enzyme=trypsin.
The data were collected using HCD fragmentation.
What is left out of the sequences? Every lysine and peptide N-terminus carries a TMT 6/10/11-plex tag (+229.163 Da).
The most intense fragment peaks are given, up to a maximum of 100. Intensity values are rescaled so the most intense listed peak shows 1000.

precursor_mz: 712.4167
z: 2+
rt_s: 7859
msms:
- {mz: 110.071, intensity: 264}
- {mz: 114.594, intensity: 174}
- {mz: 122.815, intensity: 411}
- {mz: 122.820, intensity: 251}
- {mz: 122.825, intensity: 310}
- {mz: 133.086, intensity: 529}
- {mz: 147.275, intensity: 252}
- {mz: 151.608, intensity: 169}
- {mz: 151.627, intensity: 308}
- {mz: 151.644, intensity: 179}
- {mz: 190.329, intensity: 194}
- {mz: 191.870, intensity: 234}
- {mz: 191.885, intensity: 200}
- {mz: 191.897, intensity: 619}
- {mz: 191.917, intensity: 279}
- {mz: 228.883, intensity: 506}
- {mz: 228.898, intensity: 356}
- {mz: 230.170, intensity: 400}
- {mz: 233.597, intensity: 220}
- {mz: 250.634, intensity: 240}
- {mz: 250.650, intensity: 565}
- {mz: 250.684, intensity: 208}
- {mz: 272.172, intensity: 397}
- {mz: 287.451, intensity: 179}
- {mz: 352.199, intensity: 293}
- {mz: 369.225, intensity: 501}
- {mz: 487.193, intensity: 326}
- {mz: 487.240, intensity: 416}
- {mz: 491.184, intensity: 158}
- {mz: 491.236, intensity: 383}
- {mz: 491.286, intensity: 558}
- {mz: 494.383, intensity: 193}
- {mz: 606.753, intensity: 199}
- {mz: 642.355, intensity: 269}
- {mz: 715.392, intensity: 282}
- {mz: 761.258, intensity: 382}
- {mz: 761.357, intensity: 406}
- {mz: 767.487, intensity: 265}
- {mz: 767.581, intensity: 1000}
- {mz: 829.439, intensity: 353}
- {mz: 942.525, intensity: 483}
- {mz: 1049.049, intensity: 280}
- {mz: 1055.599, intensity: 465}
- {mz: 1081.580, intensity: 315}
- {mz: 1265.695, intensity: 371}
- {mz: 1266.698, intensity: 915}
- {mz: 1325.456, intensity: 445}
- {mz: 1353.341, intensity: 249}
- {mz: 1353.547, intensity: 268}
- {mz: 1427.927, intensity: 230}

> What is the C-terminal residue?
Arginine, symbol R.

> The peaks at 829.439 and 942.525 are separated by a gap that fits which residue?
gap=113.086; residue=leucine or isoleucine (L/I); residue mass=113.084

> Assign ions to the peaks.
y2	272.172
y3	369.225
y9	1081.580
b4	715.392
b5	829.439
b6	942.525
y3-NH3	352.199
cleaved tag	230.170

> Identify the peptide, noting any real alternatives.
LGWENILPPR
Probability correct: 99%
Also possible: none in contention